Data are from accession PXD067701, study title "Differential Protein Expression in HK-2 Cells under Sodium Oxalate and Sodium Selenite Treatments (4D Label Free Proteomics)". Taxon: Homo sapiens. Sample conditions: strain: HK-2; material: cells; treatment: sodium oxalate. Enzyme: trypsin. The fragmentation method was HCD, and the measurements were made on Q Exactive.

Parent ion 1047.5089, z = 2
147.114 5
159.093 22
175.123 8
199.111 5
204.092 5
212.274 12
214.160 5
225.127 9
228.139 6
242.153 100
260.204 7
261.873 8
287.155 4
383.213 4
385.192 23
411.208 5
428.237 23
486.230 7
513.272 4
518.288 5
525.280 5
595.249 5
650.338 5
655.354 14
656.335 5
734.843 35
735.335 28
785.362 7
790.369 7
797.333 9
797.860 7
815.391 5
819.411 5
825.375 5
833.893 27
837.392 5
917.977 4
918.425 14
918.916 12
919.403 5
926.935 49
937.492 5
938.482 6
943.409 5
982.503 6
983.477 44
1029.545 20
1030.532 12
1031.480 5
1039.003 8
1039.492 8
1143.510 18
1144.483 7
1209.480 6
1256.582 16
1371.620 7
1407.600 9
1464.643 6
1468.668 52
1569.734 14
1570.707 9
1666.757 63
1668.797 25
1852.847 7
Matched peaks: 147.114 is y1 | 260.204 is y2 | 518.288 is y4 | 655.354 is y5 | 815.391 is y6 | 983.477 is y8 | 1143.510 is y9 | 1256.582 is y10 | 1371.620 is y11 | 1468.668 is y12 | 734.843 is y12^2 | 1569.734 is y13 | 785.362 is y13^2 | 1666.757 is y14 | 833.893 is y14^2 | 1852.847 is y15 | 926.935 is y15^2 | 242.153 is b2 | 428.237 is b3 | 525.280 is b4 | 825.375 is y14-17^2 | 918.425 is y15-17^2 | 225.127 is b2-17 | 411.208 is b3-17 | 214.160 is a2 | 1039.003 is precursor-17^2 | 199.111 is internal PT | 385.192 is internal WPT | 159.093 is immonium W
Call: LQWPTPDLC(+57.02)PAC(+57.02)HEEIK
Probability: 0.99
Other contenders: none close
Modified residues: carbamidomethylation on C9 and carbamidomethylation on C12; Formula: C92H140N24O28S2; Bond coverage: 13 of 16; Order not fixed by the main ion series: L1-Q2, P10-A11